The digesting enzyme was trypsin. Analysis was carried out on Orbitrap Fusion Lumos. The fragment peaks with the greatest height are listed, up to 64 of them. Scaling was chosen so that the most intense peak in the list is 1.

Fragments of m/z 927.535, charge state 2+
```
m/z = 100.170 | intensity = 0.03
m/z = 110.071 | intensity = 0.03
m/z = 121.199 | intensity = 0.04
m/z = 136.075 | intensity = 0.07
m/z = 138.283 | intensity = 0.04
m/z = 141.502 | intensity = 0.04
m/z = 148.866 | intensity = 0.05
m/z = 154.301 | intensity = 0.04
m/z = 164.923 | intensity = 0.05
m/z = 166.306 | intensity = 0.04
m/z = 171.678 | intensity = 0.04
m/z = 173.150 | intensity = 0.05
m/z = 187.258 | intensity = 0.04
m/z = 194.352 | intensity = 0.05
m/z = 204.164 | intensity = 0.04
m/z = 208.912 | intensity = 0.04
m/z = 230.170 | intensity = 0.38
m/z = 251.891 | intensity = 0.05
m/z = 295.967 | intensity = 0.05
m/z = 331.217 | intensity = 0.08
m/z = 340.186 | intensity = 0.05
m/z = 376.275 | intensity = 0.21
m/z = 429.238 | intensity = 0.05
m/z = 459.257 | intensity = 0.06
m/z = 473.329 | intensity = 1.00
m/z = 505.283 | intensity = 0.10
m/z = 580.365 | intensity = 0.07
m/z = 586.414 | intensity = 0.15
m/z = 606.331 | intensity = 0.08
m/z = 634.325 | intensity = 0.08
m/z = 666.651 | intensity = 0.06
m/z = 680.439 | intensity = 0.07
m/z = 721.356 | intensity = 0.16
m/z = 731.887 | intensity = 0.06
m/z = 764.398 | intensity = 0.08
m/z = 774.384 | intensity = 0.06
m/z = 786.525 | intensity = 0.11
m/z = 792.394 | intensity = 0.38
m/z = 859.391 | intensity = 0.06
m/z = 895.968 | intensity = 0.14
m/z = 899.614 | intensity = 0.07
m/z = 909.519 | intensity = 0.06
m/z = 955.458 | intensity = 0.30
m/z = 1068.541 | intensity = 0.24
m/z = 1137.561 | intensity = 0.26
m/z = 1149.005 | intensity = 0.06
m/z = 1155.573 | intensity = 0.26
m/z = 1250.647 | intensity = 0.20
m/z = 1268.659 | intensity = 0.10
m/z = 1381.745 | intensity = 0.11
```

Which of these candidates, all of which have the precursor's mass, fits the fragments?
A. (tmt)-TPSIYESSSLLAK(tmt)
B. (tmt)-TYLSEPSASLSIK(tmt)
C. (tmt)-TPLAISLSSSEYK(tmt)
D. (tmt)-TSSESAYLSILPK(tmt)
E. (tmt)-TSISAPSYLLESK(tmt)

D, that is, (tmt)-TSSESAYLSILPK(tmt). Count of matched b and y ions: 2 for A, 2 for B, 2 for C, 15 for D and 2 for E.

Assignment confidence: 99%
Labelled peaks:
136.075: Imm-Y
230.170: cleaved tag
331.217: b1
376.275: y1
473.329: y2
505.283: b3
586.414: y3
606.331: a4
634.325: b4
721.356: b5
764.398: a6
774.384: b6-H2O
786.525: y5
792.394: b6
899.614: y6
955.458: b7
1068.541: b8
1137.561: b9-H2O
1155.573: b9
1250.647: b10-H2O
1268.659: b10
1381.745: b11